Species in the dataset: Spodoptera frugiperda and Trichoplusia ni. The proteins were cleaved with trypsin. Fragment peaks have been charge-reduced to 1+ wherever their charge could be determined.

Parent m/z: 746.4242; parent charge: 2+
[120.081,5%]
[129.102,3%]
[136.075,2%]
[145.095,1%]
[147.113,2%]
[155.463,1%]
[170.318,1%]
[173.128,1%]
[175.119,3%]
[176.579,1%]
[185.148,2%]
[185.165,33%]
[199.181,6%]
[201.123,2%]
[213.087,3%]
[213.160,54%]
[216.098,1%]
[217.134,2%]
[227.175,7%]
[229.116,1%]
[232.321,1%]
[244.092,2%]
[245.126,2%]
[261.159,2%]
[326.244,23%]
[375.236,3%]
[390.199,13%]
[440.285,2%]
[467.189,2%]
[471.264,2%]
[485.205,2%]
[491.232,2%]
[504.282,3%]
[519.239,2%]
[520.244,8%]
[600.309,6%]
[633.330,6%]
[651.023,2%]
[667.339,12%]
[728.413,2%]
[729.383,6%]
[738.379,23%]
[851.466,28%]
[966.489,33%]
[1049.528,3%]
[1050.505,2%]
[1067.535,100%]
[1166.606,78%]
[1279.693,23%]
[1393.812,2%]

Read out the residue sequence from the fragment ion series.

The precursor at m/z 746.4242 with charge 2+ has a neutral mass of 1490.834 Da.

Start at 19.018 (water plus a proton) and follow the y series from the C-terminus:
y1 175.119: +156.101 = R
y3 375.236: +200.117 = a gap consistent with L/I + S, or T + V
y4 504.282: +129.046 = E
y5 667.339: +163.057 = Y
y6 738.379: +71.040 = A
y7 851.466: +113.087 = L/I
y8 966.489: +115.023 = D
y9 1067.535: +101.046 = T
y10 1166.606: +99.071 = V
y11 1279.693: +113.087 = L/I
The gap from the last y ion to the whole peptide (MH+) is 212.15, which corresponds to a gap consistent with L/I + V

b series, N-terminal residue first, counted from a proton (1.007):
b2 213.160: +212.153 = a gap consistent with L/I + V
b3 326.244: +113.084 = L/I

From these steps alone: (212.153 Da)LVTDLAYE(200.117 Da)R. L = Leu or Ile.

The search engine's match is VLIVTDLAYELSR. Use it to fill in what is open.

212.153 = VL (calculated 212.152)
200.117 = LS (calculated 200.116)
Its calculated mass is 1490.834 Da, and the precursor gives 1490.834.

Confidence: very high, 99%
Peak annotations:
* 136.08 = Imm-Y
* 173.13 = internal VT-CO
* 175.12 = y1
* 185.17 = a2
* 199.18 = internal LI-CO
* 201.12 = internal VT
* 213.16 = b2
* 227.18 = internal LI
* 245.13 = y2-NH3
* 326.24 = b3
* 375.24 = y3
* 504.28 = y4
* 667.34 = y5
* 738.38 = y6
* 851.47 = y7
* 966.49 = y8
* 1049.53 = y9-H2O
* 1050.51 = y9-NH3
* 1067.54 = y9
* 1166.61 = y10
* 1279.69 = y11